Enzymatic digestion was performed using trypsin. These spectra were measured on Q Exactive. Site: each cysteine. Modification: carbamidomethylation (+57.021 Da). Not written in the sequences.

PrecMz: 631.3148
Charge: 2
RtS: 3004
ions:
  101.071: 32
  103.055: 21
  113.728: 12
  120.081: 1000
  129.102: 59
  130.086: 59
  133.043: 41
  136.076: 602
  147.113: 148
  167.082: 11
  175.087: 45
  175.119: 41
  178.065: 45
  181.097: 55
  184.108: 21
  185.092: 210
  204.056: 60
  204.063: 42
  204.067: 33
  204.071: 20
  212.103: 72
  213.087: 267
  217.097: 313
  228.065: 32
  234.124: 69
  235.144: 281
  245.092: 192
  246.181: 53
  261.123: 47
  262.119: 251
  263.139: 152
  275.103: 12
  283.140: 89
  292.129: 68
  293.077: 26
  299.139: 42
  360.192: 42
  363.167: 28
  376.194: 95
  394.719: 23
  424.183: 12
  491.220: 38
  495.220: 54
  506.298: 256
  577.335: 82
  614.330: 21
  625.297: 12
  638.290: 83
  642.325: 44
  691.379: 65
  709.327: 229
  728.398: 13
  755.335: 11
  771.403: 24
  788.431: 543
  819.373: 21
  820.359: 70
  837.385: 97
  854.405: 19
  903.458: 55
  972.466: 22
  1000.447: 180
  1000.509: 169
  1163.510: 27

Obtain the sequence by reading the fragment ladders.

The precursor sits at m/z 631.3148 with charge 2+, so the neutral mass is 1260.615 Da.

From a start of water plus a proton (19.018), the y ions read from the C-terminal end:
y1 147.113: +128.095 = K
y2 246.181: +99.068 = V
y4 506.298: +260.117 = perhaps L/I + M(+15.99), or P + Y (order unknown)
y5 577.335: +71.037 = A
y6 691.379: +114.044 = N
y7 788.431: +97.052 = P
y8 903.458: +115.027 = D
y9 1000.509: +97.051 = P
MH+ exceeds the last y ion by 261.11, corresponding to perhaps F + N (order unknown)

That gives {261.11}PDPNA{260.117}VK; these steps do not settle the rest.

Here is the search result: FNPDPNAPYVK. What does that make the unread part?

FN accounts for the 261.11 gap (calc. 261.111).
PY accounts for the 260.117 gap (calc. 260.116).
Total: 1260.614 Da calculated, 1260.615 Da from the precursor.

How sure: 0.99
Assigned peaks:
ion	m/z
F immonium	120.08
Y immonium	136.08
y7	788.43
internal PD	213.09
y4	506.30
b2	262.12
internal PD-CO	185.09
b2-NH3	245.09
y9	1000.51
y1	147.11
internal PNA	283.14
y5	577.34
internal NP	212.10
a2	234.12
y6	691.38
y1-H2O	129.10
y1-NH3	130.09
y8	903.46
internal PDPNA	495.22
y2	246.18
internal PY	261.12
internal PNAPYV	642.33
internal PYV	360.19
y7-NH3	771.40
y7++	394.72
internal NP-CO	184.11
internal NPDP	424.18
Probable co-eluting peptide: VYYQAFDSNR, charge 2, m/z 631.79; its peaks: y1 175.12, b2 263.14, y3 376.19, y4 491.22, b5 625.30, y5 638.29, y6 709.33, y7 837.39, y8 1000.45, y9 1163.51